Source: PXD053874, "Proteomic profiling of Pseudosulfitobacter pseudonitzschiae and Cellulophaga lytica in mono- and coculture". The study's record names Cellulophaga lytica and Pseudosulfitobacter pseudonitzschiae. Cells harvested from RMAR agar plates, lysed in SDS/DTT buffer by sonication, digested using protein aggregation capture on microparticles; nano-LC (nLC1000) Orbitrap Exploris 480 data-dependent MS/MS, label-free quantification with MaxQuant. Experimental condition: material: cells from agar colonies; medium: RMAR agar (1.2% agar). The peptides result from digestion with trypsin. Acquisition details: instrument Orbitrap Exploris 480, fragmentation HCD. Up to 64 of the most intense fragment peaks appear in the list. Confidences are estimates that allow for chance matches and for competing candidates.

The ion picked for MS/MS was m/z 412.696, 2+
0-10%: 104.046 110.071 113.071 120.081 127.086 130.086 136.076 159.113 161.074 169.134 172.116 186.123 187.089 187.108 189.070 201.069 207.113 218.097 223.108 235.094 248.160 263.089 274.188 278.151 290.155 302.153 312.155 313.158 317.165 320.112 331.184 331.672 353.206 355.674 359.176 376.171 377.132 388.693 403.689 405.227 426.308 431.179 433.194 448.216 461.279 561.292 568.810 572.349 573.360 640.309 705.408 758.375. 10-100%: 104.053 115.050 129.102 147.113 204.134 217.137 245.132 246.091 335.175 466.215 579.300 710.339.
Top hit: GGMIMMGK [secure]
Modifications: none
Chemical formula: C33H61N9O9S3
Explained intensity: 84%
Cleavages seen: 6 of 7
Source protein: Serine hydroxymethyltransferase (glyA, F0R9X8)
Protein positions: 229-236
Protein's organism: Cellulophaga lytica
Measured neutral mass: 823.377 Da
Residues the ladder does not order: none
Identified fragments:
ion	m/z
imm. M	104.05
b2+	115.05
y1-H2O+	129.10
y1-NH3+	130.09
y1+	147.11
int GM-CO	161.07
y2-H2O+	186.12
y2-NH3+	187.11
int GM	189.07
y2+	204.13
int MI-CO	217.14
a3+	218.10
int MM-CO	235.09
int MI	245.13
b3+	246.09
int MM	263.09
y5++	290.16
int GMI	302.15
y3-H2O+	317.17
int MMG	320.11
y3+	335.18
y6++	355.67
b4+	359.18
int MIM	376.17
parent-H2O++	403.69
int GMIM	433.19
y4+	466.22
y5+	579.30
y6+	710.34